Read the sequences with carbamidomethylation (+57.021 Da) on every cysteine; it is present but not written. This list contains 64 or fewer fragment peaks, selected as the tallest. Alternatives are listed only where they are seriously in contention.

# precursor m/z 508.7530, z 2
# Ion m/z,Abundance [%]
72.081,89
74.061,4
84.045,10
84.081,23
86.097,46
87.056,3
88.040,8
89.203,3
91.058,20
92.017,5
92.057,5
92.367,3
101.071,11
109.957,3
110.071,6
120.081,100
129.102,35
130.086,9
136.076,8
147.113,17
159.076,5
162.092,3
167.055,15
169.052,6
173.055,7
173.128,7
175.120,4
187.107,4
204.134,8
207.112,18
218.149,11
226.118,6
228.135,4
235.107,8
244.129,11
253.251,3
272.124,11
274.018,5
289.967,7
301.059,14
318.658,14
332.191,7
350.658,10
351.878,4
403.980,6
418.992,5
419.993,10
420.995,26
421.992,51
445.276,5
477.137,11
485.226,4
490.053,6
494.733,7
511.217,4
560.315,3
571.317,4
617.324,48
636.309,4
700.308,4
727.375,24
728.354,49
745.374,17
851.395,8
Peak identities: {"y1": 147.113, "y2": 218.149, "y3": 332.191, "y4": 445.276, "y6": 617.324, "b2": 173.055, "b3": 272.124, "y1-H2O": 129.102, "y1-NH3": 130.086, "y7-H2O": 727.375, "y7-NH3": 728.354, "a1": 88.040, "a3": 244.129, "internal VQ": 228.135, "Imm-V": 72.081, "Imm-Q-NH3": 84.045, "Imm-K-NH3": 84.081, "Imm-L/I": 86.097, "Imm-N": 87.056, "Imm-Q": 101.071}
Best match: DGVQGS(+27.99)LNAK (prob. 90%)
PTMs: formylation on S6
Monoisotopic mass: 1015.4934 Da
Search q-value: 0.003
Residues whose order the peaks leave open: D1-G2, G5-S6

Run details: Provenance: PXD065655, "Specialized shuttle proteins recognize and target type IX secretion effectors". This one is from Flavobacterium johnsoniae. Conditions of this sample: strain: CJ1827 (streptomycin-resistant derivative of ATCC 17061); material: cell lysate; medium: Casitone Yeast Extract (CYE); extract: anti-GFP co-immunoprecipitation after DSSO cross-linking. Protease used: trypsin. Recorded on Q Exactive Plus. The peak lists were processed by MaxQuant, which moves fragments of known charge to their 1+ m/z.